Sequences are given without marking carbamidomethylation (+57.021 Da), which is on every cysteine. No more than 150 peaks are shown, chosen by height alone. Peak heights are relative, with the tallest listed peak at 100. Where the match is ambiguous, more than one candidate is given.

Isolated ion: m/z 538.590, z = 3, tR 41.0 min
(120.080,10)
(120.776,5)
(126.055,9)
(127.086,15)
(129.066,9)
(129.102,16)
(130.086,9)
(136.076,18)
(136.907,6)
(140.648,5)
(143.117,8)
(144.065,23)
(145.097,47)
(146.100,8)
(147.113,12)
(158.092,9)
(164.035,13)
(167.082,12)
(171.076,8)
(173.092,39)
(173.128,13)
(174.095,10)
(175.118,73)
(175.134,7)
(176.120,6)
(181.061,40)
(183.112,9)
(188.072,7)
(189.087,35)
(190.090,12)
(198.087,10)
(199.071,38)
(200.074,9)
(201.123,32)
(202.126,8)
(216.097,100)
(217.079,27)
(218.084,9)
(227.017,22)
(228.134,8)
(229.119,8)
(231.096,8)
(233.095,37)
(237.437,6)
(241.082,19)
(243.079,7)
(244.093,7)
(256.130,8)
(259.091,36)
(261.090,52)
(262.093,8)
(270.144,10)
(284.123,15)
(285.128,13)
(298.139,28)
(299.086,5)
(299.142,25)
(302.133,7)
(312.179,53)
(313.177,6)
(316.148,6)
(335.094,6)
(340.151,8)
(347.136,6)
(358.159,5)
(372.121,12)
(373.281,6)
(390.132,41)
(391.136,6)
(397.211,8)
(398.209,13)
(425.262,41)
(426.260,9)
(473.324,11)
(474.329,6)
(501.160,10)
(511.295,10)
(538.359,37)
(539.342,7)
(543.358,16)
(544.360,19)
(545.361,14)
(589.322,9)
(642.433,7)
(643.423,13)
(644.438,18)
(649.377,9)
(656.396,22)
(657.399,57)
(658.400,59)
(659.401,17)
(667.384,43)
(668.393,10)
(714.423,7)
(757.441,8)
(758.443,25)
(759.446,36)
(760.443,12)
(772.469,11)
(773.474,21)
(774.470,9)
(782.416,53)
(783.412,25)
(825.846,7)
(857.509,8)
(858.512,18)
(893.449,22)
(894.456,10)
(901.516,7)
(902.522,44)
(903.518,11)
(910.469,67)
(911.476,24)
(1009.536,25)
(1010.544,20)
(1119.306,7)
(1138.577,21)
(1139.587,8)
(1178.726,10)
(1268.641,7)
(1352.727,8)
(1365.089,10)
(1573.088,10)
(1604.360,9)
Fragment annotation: y1 +R (175.12) | y2 +H (312.18) | y3 +I (425.26) | y5 +EL (667.38) | y6 +D (782.42) | y7 +Q (910.47) | y8 +V (1009.54) | y9 +E (1138.58) | b2 +SQ (216.10) | b3 +M (347.14) | y1-NH3 (158.09) | y5-H2O (649.38) | y7-NH3 (893.45) | b2-H2O (198.09) | b2-NH3 (199.07) | int EEV-H2O (340.15) | int EEV (358.16) | int MEE-H2O (372.12) | int MEE (390.13) | y1 isotope (176.12) | b2-NH3 isotope (200.07) | int MEE isotope (391.14) | y5 isotope (668.39) | y6 isotope (783.41) | y7-NH3 isotope (894.46) | y7 isotope (911.48) | y8 isotope (1010.54) | y9 isotope (1139.59)
Candidate sequences:
  SQMEEVQDELIHR	firm
Calculated mass: 1612.7515 Da; Matched intensity: 34%; Bond coverage: 10 of 12; Protein match: Epidermal growth factor receptor kinase substrate 8 (EPS8, Q12929); Neutral mass: 1612.748 Da

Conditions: The sample was sourced from Homo sapiens. The sample: strain: HepG2-NTCP-K7; material: cell extract; time: 5 min; extract: streptavidin bead pull-down, urea elution. The digesting enzyme was trypsin. Fragmentation: HCD; instrument: Orbitrap Exploris 480.